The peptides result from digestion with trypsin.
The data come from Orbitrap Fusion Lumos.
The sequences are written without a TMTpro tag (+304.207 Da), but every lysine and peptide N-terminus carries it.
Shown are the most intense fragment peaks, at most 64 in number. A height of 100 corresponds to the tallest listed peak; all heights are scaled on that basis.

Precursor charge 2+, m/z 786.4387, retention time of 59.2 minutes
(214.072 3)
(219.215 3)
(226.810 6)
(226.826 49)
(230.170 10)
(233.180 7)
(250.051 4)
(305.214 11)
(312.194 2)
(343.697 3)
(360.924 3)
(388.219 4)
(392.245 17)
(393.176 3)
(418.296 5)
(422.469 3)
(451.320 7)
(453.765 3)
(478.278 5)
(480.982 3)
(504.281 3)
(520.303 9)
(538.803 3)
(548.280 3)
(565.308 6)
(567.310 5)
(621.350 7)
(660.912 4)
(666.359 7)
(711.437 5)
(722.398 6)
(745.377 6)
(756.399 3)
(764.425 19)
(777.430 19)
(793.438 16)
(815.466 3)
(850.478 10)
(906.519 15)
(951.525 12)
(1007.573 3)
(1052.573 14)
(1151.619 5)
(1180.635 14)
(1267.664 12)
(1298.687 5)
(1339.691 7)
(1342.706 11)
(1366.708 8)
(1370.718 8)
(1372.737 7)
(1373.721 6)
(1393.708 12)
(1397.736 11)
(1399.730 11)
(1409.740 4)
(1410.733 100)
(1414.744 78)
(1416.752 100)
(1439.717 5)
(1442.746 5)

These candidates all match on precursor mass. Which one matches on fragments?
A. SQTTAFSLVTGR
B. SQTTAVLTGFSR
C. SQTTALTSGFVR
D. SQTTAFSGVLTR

C fits best. Tally of matched b and y ions: 10 for A, 10 for B, 16 for C and 10 for D.

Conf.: 0.99
Annotated peaks: tag ion 305.214; b1 392.245; internal TSGF 393.176; y4 478.278; b2 520.303; y5-NH3 548.280; y5 565.308; b3 621.350; y6 666.359; b4 722.398; parent-H2O++ 777.430; b5 793.438; y8 850.478; b6 906.519; y9 951.525; b7 1007.573; y10 1052.573; b9 1151.619; y11 1180.635; b10 1298.687